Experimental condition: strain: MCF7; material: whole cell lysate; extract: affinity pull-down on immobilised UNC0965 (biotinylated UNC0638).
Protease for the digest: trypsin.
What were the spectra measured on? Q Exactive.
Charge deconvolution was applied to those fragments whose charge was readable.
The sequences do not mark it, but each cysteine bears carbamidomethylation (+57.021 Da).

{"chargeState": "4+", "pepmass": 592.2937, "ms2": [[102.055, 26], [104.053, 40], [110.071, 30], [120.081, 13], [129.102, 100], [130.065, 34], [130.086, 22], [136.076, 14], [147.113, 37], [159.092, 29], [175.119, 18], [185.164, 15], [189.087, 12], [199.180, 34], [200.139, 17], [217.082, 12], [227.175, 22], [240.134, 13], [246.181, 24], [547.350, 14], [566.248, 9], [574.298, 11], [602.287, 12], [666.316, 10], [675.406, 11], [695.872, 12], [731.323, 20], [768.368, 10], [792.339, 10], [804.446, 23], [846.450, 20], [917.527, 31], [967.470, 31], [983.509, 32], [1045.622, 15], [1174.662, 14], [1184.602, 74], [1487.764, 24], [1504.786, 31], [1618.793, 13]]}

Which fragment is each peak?
ion	m/z
y1-18	129.102
Imm-M	104.053
y1	147.113
y13	1504.786
y16-17(2+)	967.470
y8	917.527
Imm-W	159.092
Imm-E	102.055
y13-17	1487.764
y2	246.181
y7	804.446
y1-17	130.086
b6	731.323
b2	200.139
y9	1045.622
y5	547.350
y10	1174.662
y14-17	1618.793
int ES	217.082
b5	602.287
y12(2+)	695.872
int ST	189.087
a5	574.298
y6	675.406

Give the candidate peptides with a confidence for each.
AKESWEMNSEEKLEQSTIVK (confidence 0.99)